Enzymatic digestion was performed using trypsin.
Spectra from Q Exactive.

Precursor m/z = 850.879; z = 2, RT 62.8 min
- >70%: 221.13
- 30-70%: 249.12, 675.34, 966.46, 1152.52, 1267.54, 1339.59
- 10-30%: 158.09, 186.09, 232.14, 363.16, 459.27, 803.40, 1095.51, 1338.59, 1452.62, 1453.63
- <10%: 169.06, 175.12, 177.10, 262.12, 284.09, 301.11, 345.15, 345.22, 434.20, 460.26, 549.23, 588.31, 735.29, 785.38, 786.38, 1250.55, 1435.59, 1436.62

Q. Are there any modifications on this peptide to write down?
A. Negative.

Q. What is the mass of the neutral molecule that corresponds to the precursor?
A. The value is 1699.743 Da, the product of (m/z − 1.00728) and 2.

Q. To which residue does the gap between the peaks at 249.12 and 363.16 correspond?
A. Measured gap 114.04 versus residue mass 114.04: a match to asparagine (N).

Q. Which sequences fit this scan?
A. TFNADGEYQSENLGR
ID confidence: 99%
Could also be: none

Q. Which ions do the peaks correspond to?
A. 158.09 -> y1-NH3, 175.12 -> y1, 186.09 -> NA internal, 221.13 -> a2, 232.14 -> y2, 249.12 -> b2, 262.12 -> FN internal, 301.11 -> NAD internal, 345.15 -> b3-H2O, 345.22 -> y3, 363.16 -> b3, 434.20 -> b4, 459.27 -> y4, 549.23 -> b5, 588.31 -> y5, 675.34 -> y6, 735.29 -> b7, 785.38 -> y7-H2O, 786.38 -> y7-NH3, 803.40 -> y7, 966.46 -> y8, 1095.51 -> y9, 1152.52 -> y10, 1267.54 -> y11, 1338.59 -> y12, 1339.59 -> y12 isotope, 1435.59 -> y13-NH3, 1452.62 -> y13, 1453.63 -> y13 isotope

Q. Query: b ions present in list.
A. b2, b3, b4, b5 and b7.

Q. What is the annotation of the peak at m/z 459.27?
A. For m/z 459.27, the assignment is y4: the last 4 residues (NLGR), charge 1+.

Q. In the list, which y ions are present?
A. y1, y2, y3, y4, y5, y6, y7, y8, y9, y10, y11, y12 and y13.